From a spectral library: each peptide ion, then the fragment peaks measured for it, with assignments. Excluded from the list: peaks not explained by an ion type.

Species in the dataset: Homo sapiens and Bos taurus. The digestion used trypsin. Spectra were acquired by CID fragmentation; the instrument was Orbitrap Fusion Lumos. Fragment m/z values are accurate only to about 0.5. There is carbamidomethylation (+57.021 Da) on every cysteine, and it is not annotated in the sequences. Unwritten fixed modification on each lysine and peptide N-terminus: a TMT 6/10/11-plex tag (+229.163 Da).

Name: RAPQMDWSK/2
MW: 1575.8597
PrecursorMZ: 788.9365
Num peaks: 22
376.2 17 y1
377.2 4 y1 isotope
386.2 9 b1
457.2 6 b2
463.3 7 y2
631.4 4 y3-H2O
649.3 98 y3
650.3 25 y3 isotope
682.4 3 b4
746.3 3 y4-H2O
764.3 5 y4
780.8 13 prec-NH3++
813.3 4 b5
911.4 9 b6-NH3
912.3 4 b6-NH3 isotope
928.3 100 b6
929.3 40 b6 isotope
1114.4 3 b7
1120.4 16 y7
1121.4 6 y7 isotope
1191.4 13 y8
1192.4 7 y8 isotope
ID confidence: almost certain, 99%

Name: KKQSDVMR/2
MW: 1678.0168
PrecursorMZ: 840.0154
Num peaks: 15
405.2 56 y3
406.2 12 y3 isotope
587.4 9 b1
637.9 28 b5++
735.3 6 y6
752.8 18 b7++
830.9 13 prec-H2O++
944.5 5 b2
1072.5 5 b3
1092.4 11 y7
1093.4 5 y7 isotope
1274.6 100 b5
1275.6 56 b5 isotope
1504.7 16 b7
1505.7 10 b7 isotope
ID confidence: almost certain, 98%

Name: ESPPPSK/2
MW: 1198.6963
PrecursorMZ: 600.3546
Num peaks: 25
329.2 5 y4++
331.2 12 a1
358.2 5 y1-H2O
359.2 37 b1
360.1 9 b1 isotope
376.2 13 y1
377.7 6 y5++
418.2 14 a2
428.1 4 b2-H2O
446.2 68 b2
447.2 9 b2 isotope
463.2 5 y2
525.2 4 b3-H2O
543.2 6 b3
560.3 27 y3
561.3 4 y3 isotope
591.2 17 prec-H2O++
657.4 35 y4
658.3 7 y4 isotope
736.3 4 y5-H2O
754.4 100 y5
755.3 30 y5 isotope
823.4 6 y6-H2O
841.4 42 y6
842.3 15 y6 isotope
ID confidence: almost certain, 99%

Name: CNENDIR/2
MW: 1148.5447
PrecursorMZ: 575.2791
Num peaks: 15
175.1 6 y1
259.1 5 y4++
271.2 3 y2-NH3
288.2 59 y2
386.2 3 y3-NH3
390.1 1 b1
487.2 2 b2-NH3
504.3 7 b2
517.2 4 y4
566.2 8 prec-H2O++
633.2 5 b3
646.3 6 y5
862.3 100 b5
975.3 4 b6
976.3 2 b6 isotope
ID confidence: highly likely, 95%

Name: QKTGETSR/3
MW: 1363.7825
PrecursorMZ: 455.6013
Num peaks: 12
158.1 13 y1-NH3
175.1 30 y1
358.2 33 b1
363.1 53 y3
437.2 20 b4++
449.9 55 prec-H2O+++
502.2 100 b5++
504.2 18 y7++
549.2 17 y5
552.2 34 b6++
596.2 81 b7++
650.2 12 y6
ID confidence: almost certain, 99%